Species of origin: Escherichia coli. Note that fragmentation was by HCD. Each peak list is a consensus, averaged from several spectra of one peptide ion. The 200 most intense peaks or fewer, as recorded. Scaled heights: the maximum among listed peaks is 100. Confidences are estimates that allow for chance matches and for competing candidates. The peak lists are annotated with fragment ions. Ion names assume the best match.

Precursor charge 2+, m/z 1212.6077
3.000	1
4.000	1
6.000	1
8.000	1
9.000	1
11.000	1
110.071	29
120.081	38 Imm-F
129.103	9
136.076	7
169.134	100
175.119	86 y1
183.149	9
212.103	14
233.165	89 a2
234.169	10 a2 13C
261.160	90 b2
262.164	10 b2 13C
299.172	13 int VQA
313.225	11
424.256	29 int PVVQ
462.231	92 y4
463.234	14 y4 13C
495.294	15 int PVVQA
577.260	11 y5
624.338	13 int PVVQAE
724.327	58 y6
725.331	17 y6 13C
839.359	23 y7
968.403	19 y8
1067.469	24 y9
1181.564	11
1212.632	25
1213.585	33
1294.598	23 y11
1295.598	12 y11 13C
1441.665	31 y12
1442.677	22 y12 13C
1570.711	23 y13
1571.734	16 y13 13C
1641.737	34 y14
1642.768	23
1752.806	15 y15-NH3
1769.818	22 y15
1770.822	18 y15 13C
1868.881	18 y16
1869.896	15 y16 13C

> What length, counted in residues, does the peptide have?
Its length is 21 residues.

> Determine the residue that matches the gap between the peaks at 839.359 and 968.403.
For a gap of 129.044, the match is glutamate (E), with residue mass 129.043.

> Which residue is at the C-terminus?
Arginine (R)

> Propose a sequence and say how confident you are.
{"IFVPVVQAEFNLVEDFDATDR": "99%"}

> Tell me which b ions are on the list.
b2.

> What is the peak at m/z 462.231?
Peak at m/z 462.231, assigned y4: the last 4 residues (ATDR), charge 1+.

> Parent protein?
Deoxyuridine 5'-triphosphate nucleotidohydrolase (dut, P06968), residues 121 to 141.